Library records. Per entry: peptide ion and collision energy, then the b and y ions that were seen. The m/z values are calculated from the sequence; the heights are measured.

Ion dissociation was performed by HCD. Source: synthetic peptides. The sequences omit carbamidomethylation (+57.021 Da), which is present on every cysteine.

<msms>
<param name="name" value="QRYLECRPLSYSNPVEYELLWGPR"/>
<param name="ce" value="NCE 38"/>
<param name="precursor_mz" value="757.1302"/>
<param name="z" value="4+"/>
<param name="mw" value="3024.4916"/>
<masses>175.119 272.172 285.167 329.193 503.748 515.273 517.277 608.816 628.357 652.332 690.357 733.864 741.441 762.360 777.380 822.402 834.402 870.483 932.462 996.983 1033.547 1078.515 1143.036 1162.589 1199.578</masses>
<heights>12 9 3 30 2 37 2 3 17 9 8 9 20 2 15 3 100 15 9 15 18 4 7 32 3</heights>
<label>"y1" "y2" "b2" "y3" "b7^2" "y4" "y8^2" "b9^2" "y5" "b10^2" "b5" "b11^2" "y6" "b18^3" "b12^2" "y20^3" "b13^2" "y7" "b15^2" "b16^2" "y8" "b17^2" "b18^2" "y9" "b19^2"</label>
</msms>

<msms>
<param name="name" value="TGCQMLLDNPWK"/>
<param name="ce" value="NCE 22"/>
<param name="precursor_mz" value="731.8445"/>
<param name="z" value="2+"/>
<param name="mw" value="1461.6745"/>
<masses>147.113 159.076 319.107 430.245 447.166 544.288 578.206 652.810 659.315 691.290 772.399 804.374 885.483 1016.523</masses>
<heights>19 15 54 52 43 50 24 58 65 22 88 36 95 100</heights>
<label>"y1" "b2" "b3" "y3" "b4" "y4" "b5" "y10^2" "y5" "b6" "y6" "b7" "y7" "y8"</label>
</msms>

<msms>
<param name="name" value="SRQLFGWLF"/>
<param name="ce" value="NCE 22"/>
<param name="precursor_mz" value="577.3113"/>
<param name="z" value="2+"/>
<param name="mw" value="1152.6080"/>
<masses>166.086 244.140 279.170 372.199 438.230 465.250 485.283 494.772 522.271 632.352 669.340 689.373 875.452 910.482 988.536</masses>
<heights>34 2 43 1 44 2 9 51 3 17 3 9 100 1 52</heights>
<label>"y1" "b2" "y2" "b3" "b7^2" "y3" "b4" "b8^2" "y4" "b5" "y5" "b6" "b7" "y7" "b8"</label>
</msms>

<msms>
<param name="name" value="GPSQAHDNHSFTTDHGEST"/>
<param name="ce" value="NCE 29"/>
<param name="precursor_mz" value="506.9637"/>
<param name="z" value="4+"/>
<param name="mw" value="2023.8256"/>
<masses>120.066 155.081 207.098 242.114 289.638 315.470 336.140 344.481 370.172 373.651 393.162 393.504 427.187 472.702 499.211 516.218 528.882 530.221 541.225 544.898 552.561 563.905 578.268 589.752 595.247 606.919 624.258 635.930 640.276 645.247 656.609 666.776 693.295 724.290 746.295 748.313 792.819 807.338 816.843 828.338 847.343 944.397 994.411 1081.443</masses>
<heights>100 54 26 11 2 6 2 12 8 2 4 7 3 45 10 39 4 11 8 19 6 29 6 7 9 67 74 45 4 8 9 5 10 7 17 20 9 6 4 9 25 8 9 4</heights>
<label>"y1" "b2" "y2" "b3" "b6^2" "b9^3" "y3" "b10^3" "b4" "y7^2" "y4" "b11^3" "b12^3" "b9^2" "b14^3" "b10^2" "y14^3" "y5" "y10^2" "b15^3" "y15^3" "b16^3" "b6" "b11^2" "y16^3" "b17^3" "y17^3" "b18^3" "b12^2" "y6" "y18^3" "y12^2" "b7" "y13^2" "y7" "b14^2" "y14^2" "b8" "b15^2" "y15^2" "y8" "b9" "y9" "y10"</label>
</msms>

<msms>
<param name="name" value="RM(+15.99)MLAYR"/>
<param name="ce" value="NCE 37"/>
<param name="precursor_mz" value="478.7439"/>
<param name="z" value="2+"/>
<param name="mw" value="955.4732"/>
<masses>175.119 338.182 409.219 522.303 548.268 619.305 653.344</masses>
<heights>100 4 6 16 5 5 34</heights>
<label>"y1" "y2" "y3" "y4" "b4" "b5" "y5"</label>
</msms>

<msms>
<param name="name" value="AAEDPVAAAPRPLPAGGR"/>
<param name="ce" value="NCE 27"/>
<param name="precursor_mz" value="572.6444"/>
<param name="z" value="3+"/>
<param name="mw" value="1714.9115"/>
<masses>143.081 175.119 229.130 272.124 387.151 412.248 457.252 460.775 484.204 496.293 525.272 531.812 567.331 583.272 616.865 654.309 665.391 722.905 725.346 787.426 796.384 822.944</masses>
<heights>19 1 1 6 8 1 1 4 1 7 1 12 20 1 9 1 100 39 1 34 1 3</heights>
<label>"b2" "y1" "y5^2" "b3" "b4" "y8^2" "y5" "y9^2" "b5" "y10^2" "b11^2" "y11^2" "y12^2" "b6" "y13^2" "b7" "y14^2" "y15^2" "b8" "y16^2" "b9" "y17^2"</label>
</msms>

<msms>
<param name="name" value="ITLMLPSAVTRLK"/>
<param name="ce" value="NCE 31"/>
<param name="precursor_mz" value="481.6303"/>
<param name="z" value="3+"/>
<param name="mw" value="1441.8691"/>
<masses>147.113 215.139 260.197 308.711 328.223 436.272 459.264 492.814 517.346 558.334 572.348 614.876 616.414 665.400 687.451 774.483 871.536 984.620 1115.661</masses>
<heights>8 39 2 1 2 80 7 26 12 7 1 18 15 13 13 16 100 9 5</heights>
<label>"y1" "b2" "y2" "y5^2" "b3" "y8^2" "b4" "y9^2" "y4" "y10^2" "b5" "y11^2" "y5" "y12^2" "y6" "y7" "y8" "y9" "y10"</label>
</msms>

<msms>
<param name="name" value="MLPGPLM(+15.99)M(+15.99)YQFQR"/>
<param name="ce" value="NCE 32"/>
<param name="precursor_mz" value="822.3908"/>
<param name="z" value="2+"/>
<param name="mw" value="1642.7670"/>
<masses>175.119 245.132 303.178 450.246 578.305 623.291 700.328 741.368 888.403 1035.439 1399.650</masses>
<heights>20 10 7 9 8 26 100 13 8 7 8</heights>
<label>"y1" "b2" "y2" "y3" "y4" "y9^2" "y11^2" "y5" "y6" "y7" "y11"</label>
</msms>

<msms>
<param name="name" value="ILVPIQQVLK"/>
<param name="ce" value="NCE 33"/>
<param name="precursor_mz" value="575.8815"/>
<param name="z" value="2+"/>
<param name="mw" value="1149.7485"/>
<masses>147.113 227.175 260.197 326.244 359.265 413.263 462.797 487.324 615.382 728.466 825.519 924.588</masses>
<heights>10 100 4 7 2 40 9 3 11 5 79 18</heights>
<label>"y1" "b2" "y2" "b3" "y3" "y7^2" "y8^2" "y4" "y5" "y6" "y7" "y8"</label>
</msms>

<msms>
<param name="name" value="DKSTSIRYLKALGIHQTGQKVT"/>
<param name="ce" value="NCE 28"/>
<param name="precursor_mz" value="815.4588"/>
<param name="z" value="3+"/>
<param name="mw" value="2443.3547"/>
<masses>110.071 120.066 219.134 244.129 347.229 449.741 596.838 632.356 633.357 688.898 717.409 761.415 773.951 828.975 842.481 898.474 906.510 957.034 985.545 1049.574 1068.580 1101.124 1113.621</masses>
<heights>10 12 26 21 24 10 17 44 20 39 10 17 36 11 46 27 33 15 18 100 14 27 67</heights>
<label>"Imm-H" "y1" "y2" "b2" "y3" "y8^2" "b10^2" "b11^2" "y6" "b12^2" "b13^2" "y7" "b14^2" "y15^2" "b15^2" "y8" "b16^2" "b17^2" "b18^2" "b19^2" "y10" "y20^2" "b20^2"</label>
</msms>

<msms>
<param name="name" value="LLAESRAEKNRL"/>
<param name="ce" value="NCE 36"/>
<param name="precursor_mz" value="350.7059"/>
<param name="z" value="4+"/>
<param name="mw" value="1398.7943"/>
<masses>132.102 227.175 288.203 325.189 365.714 402.246 487.281 530.341 551.802 587.320 659.383 730.421</masses>
<heights>2 5 7 2 3 21 100 25 70 88 15 31</heights>
<label>"y1" "b2" "y2" "y8^3" "y6^2" "y3" "y8^2" "y4" "y9^2" "y10^2" "y5" "y6"</label>
</msms>

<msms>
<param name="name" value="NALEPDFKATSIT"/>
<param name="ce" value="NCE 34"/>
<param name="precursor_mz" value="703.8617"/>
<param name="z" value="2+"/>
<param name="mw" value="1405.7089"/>
<masses>120.066 186.087 233.150 299.171 428.214 490.258 620.361 767.430 882.457 979.509 986.494 1087.542 1108.552 1174.574 1221.636</masses>
<heights>13 88 8 100 12 8 9 10 3 31 2 2 5 3 2</heights>
<label>"y1" "b2" "y2" "b3" "b4" "y9^2" "y6" "y7" "y8" "y9" "b9" "b10" "y10" "b11" "y11"</label>
</msms>

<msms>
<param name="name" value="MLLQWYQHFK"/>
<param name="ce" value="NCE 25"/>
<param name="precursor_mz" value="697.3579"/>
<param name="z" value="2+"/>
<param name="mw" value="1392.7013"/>
<masses>147.113 245.132 294.181 358.216 431.240 486.274 518.754 559.299 575.296 631.838 672.354 722.362 908.441 1036.500 1100.535 1149.584</masses>
<heights>19 74 23 22 11 8 6 8 100 33 8 41 90 62 8 44</heights>
<label>"y1" "b2" "y2" "b3" "y3" "b4" "y7^2" "y4" "y8^2" "y9^2" "b5" "y5" "y6" "y7" "b8" "y8"</label>
</msms>